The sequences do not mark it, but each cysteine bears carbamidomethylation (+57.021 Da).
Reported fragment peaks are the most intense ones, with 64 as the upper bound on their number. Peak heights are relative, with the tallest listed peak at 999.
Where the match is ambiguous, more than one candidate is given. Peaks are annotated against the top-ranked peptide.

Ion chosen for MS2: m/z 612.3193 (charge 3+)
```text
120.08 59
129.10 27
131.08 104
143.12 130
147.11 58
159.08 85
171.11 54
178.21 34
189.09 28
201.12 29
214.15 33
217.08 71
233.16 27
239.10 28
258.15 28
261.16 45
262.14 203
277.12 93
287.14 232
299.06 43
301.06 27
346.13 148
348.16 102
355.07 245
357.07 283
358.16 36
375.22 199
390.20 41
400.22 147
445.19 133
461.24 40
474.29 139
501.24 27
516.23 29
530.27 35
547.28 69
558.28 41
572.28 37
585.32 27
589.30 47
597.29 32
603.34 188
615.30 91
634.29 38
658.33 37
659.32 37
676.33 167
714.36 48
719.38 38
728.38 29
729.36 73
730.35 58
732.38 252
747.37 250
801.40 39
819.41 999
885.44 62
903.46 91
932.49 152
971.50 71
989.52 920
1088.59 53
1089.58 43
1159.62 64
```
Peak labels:
| m/z | ion |
|---|---|
| 147.11 | y(1) +K |
| 262.14 | y(2) +D |
| 375.22 | y(3) +I |
| 474.29 | y(4) +V |
| 603.34 | y(5) +E |
| 732.38 | y(6) +E |
| 819.41 | y(7) +S |
| 932.49 | y(8) +L |
| 989.52 | y(9) +G |
| 1088.59 | y(10) +V |
| 1159.62 | y(11) +A |
| 159.08 | b(2) +SA |
| 287.14 | b(3) +Q |
| 400.22 | b(4) +I |
| 547.28 | b(5) +F |
| 676.33 | b(6) +E |
| 747.37 | b(7) +A |
| 903.46 | b(9) +VG |
| 129.10 | y(1)-H2O |
| 585.32 | y(5)-H2O |
| 714.36 | y(6)-H2O |
| 801.40 | y(7)-H2O |
| 971.50 | y(9)-H2O |
| 729.36 | b(7)-H2O |
| 885.44 | b(9)-H2O |
| 131.08 | a(2) |
| 719.38 | a(7) |
| 143.12 | int. AV-CO |
| 171.11 | int. AV |
| 189.09 | int. SE-CO |
| 201.12 | int. LS |
| 217.08 | int. SE |
| 233.16 | int. IF-CO |
| 258.15 | int. GLS |
| 261.16 | int. IF |
| 277.12 | int. FE |
| 346.13 | int. SEE |
| 348.16 | int. FEA |
| 358.16 | int. EEV |
| 390.20 | int. IFE |
| 445.19 | int. SEEV |
| 461.24 | int. IFEA |
| 120.08 | imm(F) |
Match: SAQIFEAVGLSEEVIDK
Assignment confidence: 0.99
Modifications: none; Mass error: +0.0 ppm; Explained intensity: 82%; Bonds covered: 15 of 16; Source protein: glutamate synthase (NADH) (LOC113502498, A0A7E5WIC2); Protein's organism: Trichoplusia ni; Observed mass: 1833.936 Da

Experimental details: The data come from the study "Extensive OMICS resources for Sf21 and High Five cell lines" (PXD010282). Species in the dataset: Spodoptera frugiperda and Trichoplusia ni. Digestion of the proteins employed trypsin. Fragment peaks have been charge-reduced to 1+ wherever their charge could be determined.